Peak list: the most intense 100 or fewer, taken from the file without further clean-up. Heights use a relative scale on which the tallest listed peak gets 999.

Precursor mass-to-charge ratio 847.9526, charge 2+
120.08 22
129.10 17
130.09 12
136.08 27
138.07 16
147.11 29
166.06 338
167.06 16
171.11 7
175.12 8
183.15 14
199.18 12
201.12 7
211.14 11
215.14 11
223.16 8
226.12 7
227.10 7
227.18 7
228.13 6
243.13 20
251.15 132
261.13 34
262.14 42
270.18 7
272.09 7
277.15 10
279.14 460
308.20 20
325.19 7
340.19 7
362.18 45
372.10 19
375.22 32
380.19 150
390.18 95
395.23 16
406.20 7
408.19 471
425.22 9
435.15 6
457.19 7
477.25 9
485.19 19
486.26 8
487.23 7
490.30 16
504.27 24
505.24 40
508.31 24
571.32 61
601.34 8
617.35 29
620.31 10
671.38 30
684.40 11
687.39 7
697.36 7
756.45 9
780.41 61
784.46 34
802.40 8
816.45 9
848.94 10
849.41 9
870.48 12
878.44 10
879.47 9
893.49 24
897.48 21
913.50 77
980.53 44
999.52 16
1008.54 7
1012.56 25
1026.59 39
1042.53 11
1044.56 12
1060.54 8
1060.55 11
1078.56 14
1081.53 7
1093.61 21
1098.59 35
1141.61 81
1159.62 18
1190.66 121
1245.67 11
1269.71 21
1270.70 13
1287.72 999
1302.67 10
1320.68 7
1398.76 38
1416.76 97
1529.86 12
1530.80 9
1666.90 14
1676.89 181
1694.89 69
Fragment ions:
| m/z | ion |
|---|---|
| 147.11 | y1 +K |
| 262.14 | y2 +D |
| 375.22 | y3 +L |
| 504.27 | y4 +E |
| 617.35 | y5 +L |
| 780.41 | y6 +Y |
| 893.49 | y7 +I |
| 980.53 | y8 +S |
| 1093.61 | y9 +L |
| 1190.66 | y10 +P |
| 1287.72 | y11 +P |
| 1416.76 | y12 +E |
| 1529.86 | y13 +L |
| 166.06 | b1 +(+27.99)-H |
| 279.14 | b2 +L |
| 408.19 | b3 +E |
| 505.24 | b4 +P |
| 802.40 | b7 +PLS |
| 1078.56 | b9 +IY |
| 1320.68 | b11 +LE |
| 129.10 | y1-H2O |
| 130.09 | y1-NH3 |
| 486.26 | y4-H2O |
| 1269.71 | y11-H2O |
| 1398.76 | y12-H2O |
| 261.13 | b2-H2O |
| 390.18 | b3-H2O |
| 487.23 | b4-H2O |
| 697.36 | b6-H2O |
| 897.48 | b8-H2O |
| 1060.55 | b9-H2O |
| 1302.67 | b11-H2O |
| 138.07 | a1 |
| 251.15 | a2 |
| 380.19 | a3 |
| 1694.89 | precursor |
| 183.15 | internal PL-CO |
| 201.12 | internal LS |
| 211.14 | internal PL |
| 215.14 | internal LE-CO |
| 227.10 | internal EP |
| 243.13 | internal LE |
| 277.15 | internal IY |
| 308.20 | internal PPL |
| 340.19 | internal LEP |
| 395.23 | internal PPLS |
| 406.20 | internal YLE |
| 508.31 | internal PPLSI |
| 136.08 | imm. Y |
| 167.06 | b1 13C |
Assignment: (+27.99)-HLEPPLSIYLELDK - highly likely
Precursor mass error: -1.2 ppm; Share of listed intensity explained: 78%

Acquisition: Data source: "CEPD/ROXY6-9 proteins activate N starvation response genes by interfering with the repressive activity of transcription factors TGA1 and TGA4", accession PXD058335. Origin (species): Arabidopsis thaliana. Sample details: strain: Col-0; material: root; treatment: biotin 150 µM, 1 h; extract: streptavidin pull-down of biotinylated proteins. The protein sample was treated with trypsin for digestion. Tandem mass spectra were obtained on Q Exactive HF. Fragment peaks have been charge-reduced to 1+ wherever their charge could be determined.